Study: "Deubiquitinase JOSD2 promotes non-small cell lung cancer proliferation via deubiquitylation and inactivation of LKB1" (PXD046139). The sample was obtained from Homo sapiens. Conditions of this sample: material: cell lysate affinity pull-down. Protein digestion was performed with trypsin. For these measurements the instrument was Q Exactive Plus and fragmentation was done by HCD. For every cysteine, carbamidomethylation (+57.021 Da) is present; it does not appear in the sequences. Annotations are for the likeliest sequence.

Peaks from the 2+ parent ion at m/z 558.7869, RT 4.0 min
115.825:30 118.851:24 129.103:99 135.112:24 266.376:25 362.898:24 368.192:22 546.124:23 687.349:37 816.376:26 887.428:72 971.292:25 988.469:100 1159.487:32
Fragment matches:
- y7, 687.349
- y8, 816.376
- y9, 887.428
- y10, 988.469
Likeliest peptide: KTAEEPAASGR
Reliability: 0.90
PTMs: none
Chemical formula: C45H77N15O18
Calculated mass: 1115.5571 Da
Precursor error: +1.9 ppm
Intensity explained: 42%
Backbone bonds with an ion: 4 of 10
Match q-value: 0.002
Protein match: Inner centromere protein (INCENP, Q9NQS7)
Residues: 342-352
Order taken from the database: E5-R11